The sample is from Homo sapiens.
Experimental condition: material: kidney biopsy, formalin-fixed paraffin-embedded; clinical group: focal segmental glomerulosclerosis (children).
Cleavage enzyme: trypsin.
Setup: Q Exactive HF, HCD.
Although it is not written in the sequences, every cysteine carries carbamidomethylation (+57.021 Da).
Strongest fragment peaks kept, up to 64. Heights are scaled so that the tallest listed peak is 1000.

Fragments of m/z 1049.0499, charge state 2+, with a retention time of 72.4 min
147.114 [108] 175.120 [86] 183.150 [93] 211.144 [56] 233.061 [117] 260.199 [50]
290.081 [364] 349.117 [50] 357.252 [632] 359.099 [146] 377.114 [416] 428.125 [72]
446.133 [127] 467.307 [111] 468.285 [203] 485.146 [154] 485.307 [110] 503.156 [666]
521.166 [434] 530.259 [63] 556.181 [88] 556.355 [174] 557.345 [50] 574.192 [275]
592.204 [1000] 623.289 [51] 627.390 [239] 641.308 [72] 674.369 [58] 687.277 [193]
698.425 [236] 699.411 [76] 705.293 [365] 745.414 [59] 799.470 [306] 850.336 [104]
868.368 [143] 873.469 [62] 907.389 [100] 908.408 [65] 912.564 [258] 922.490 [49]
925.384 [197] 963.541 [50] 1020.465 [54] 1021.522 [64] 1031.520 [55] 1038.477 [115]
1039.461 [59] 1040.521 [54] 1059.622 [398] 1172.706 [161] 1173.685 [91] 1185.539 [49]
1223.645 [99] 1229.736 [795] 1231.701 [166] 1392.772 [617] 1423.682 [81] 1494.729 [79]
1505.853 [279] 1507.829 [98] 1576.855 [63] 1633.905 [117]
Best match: (fo)-M(ox)GGSSGALYGLFLTAAAQPLK
Est. probability: 90%
Modified residues: formylation on the N-terminus and oxidation on M1
Chemical formula: C94H149N23O29S
Mass error: +11.4 ppm
Share of listed intensity explained: 82%
Cleavages seen: 19 of 20
From protein: Triokinase/FMN cyclase (TKFC, Q3LXA3)
Order taken from the database: M1-G2
Annotated peaks: 147.114 y1, 183.150 PL-CO internal, 211.144 PL internal, 233.061 b2, 260.199 y2, 290.081 b3, 349.117 a4, 357.252 y3, 359.099 b4-H2O, 377.114 b4, 446.133 b5-H2O, 468.285 y4-NH3, 485.307 y4, 503.156 b6-H2O, 521.166 b6, 556.355 y5, 574.192 b7-H2O, 592.204 b7, 627.390 y6, 687.277 b8-H2O, 698.425 y7, 705.293 b8, 799.470 y8, 850.336 b9-H2O, 868.368 b9, 912.564 y9, 925.384 b10, 1020.465 b11-H2O, 1038.477 b11, 1040.521 precursor-NH3 2+, 1059.622 y10, 1172.706 y11, 1185.539 b12, 1229.736 y12, 1392.772 y13, 1505.853 y14, 1633.905 y16